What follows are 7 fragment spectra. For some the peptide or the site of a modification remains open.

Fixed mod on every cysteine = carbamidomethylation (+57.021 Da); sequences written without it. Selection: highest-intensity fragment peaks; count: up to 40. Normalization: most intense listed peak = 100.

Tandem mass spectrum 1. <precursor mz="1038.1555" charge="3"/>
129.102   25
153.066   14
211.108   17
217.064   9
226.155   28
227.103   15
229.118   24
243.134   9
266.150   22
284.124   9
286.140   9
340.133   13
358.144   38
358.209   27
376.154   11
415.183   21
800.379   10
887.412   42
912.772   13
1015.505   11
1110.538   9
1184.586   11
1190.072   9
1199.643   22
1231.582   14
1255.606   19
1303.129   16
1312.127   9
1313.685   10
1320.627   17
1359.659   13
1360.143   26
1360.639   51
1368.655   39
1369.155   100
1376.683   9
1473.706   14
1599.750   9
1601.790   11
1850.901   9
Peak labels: -
Peptide: none found

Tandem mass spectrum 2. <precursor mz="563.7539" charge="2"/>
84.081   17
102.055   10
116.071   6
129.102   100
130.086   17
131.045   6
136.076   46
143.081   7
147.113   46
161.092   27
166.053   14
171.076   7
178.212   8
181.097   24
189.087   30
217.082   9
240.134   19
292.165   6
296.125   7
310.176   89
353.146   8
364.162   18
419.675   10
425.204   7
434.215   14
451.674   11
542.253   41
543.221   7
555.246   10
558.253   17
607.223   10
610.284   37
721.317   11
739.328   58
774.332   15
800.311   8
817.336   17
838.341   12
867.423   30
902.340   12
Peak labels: 84.08 (imm K-NH3) | 102.06 (a1) | 129.10 (y1-H2O) | 130.09 (y1-NH3) | 136.08 (imm Y) | 147.11 (y1) | 292.17 (y2-H2O) | 310.18 (y2) | 425.20 (y3) | 434.22 (y7 2+) | 610.28 (y5) | 721.32 (y6-H2O) | 739.33 (y6) | 867.42 (y7)
Peptide: [+42.0106]-SEKEANDYK at M+1
Confidence: 90%
Alternatives: none found
Formula: C47H72N12O20

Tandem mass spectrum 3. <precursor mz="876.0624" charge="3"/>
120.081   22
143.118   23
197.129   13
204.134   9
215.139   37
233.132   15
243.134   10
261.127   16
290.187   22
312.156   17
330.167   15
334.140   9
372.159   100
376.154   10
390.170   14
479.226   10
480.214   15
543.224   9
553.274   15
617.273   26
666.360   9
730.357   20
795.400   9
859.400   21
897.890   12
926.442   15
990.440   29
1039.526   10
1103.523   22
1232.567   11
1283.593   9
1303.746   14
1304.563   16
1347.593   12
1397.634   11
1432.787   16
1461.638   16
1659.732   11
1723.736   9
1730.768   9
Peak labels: 120.08 (imm F) | 204.13 (y2) | 215.14 (a2) | 233.13 (internal-IM[+15.9949]-CO) | 243.13 (b2) | 261.13 (internal-IM[+15.9949]) | 312.16 (internal-LDT-H2O) | 330.17 (internal-LDT) | 334.14 (internal-ADF) | 372.16 (b3-H2O) | 376.15 (internal-M[+15.9949]LD) | 390.17 (b3) | 480.21 (y4) | 553.27 (y5-CH4SO) | 617.27 (y5) | 666.36 (y6-CH4SO) | 730.36 (y6) | 795.40 (y7-CH4SO) | 859.40 (y7) | 897.89 (y15 2+) | 926.44 (y8-CH4SO) | 990.44 (y8) | 1039.53 (y9-CH4SO) | 1103.52 (y9) | 1232.57 (y10) | 1283.59 (y11-CH4SO) | 1347.59 (y11) | 1397.63 (y12-CH4SO) | 1461.64 (y12) | 1659.73 (y14-CH4SO) | 1723.74 (y14) | 1730.77 (y15-CH4SO)
Peptide: EIM[+15.9949]LDTLADFNDELMELHM[+15.9949]EGK
Confidence: 99%
Alternatives: none found
Formula: C111H176N26O41S3 | Precursor mass error: +0.2 ppm

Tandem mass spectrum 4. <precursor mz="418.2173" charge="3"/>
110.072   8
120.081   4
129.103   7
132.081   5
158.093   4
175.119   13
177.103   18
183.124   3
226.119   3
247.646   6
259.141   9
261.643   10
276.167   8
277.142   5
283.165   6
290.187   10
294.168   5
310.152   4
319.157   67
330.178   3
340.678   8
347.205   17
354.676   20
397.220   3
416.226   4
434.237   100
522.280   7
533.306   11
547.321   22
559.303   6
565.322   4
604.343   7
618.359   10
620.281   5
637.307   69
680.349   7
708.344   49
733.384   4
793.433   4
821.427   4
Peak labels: -
Peptide: none found

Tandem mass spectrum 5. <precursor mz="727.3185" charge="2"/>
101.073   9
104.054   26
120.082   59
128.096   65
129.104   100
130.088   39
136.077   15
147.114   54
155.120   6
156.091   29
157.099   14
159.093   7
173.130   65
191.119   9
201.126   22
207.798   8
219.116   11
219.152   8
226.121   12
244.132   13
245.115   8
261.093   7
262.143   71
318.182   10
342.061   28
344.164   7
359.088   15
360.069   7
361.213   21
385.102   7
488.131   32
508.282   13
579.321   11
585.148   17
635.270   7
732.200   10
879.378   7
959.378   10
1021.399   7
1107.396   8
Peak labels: -
Peptide: no reliable match

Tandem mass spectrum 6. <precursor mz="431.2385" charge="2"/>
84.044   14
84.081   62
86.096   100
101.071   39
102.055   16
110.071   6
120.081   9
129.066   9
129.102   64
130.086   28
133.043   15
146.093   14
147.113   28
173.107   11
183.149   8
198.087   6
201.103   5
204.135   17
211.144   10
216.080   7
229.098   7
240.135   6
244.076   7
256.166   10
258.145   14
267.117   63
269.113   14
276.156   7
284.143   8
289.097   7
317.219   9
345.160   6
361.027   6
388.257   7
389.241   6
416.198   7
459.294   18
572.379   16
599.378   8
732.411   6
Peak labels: 84.04 (imm Q-NH3) | 84.08 (imm K-NH3) | 86.10 (imm L/I) | 101.07 (a1) | 129.10 (y1-H2O) | 130.09 (y1-NH3) | 133.04 (imm C(cam)) | 147.11 (y1) | 204.14 (y2) | 256.17 (internal-ALA) | 289.10 (b2) | 317.22 (y3) | 345.16 (internal-CAL) | 388.26 (y4) | 416.20 (internal-CALA) | 572.38 (y6) | 732.41 (y7)
Peptide: QCALALGK at M+1
Confidence: 98%
Alternatives: none found
Formula: C36H65N11O11S

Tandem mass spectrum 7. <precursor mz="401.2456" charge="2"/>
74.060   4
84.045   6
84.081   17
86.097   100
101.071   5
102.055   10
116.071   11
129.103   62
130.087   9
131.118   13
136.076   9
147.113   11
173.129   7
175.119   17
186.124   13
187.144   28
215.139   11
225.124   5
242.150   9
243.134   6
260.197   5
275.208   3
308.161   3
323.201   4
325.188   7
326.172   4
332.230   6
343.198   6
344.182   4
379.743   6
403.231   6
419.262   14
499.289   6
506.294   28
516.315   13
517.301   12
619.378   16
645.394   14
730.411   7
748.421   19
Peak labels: 74.06 (imm T) | 86.10 (imm L/I) | 175.12 (y1) | 187.14 (a2) | 215.14 (b2) | 499.29 (y4-NH3) | 516.32 (y4)
Peptide: ITAN[+0.9840]LLR
Confidence: 99%
Alternatives: none found
Formula: C35H64N10O11 | Precursor mass error: +1.3 ppm

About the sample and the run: This one is from Borreliella burgdorferi. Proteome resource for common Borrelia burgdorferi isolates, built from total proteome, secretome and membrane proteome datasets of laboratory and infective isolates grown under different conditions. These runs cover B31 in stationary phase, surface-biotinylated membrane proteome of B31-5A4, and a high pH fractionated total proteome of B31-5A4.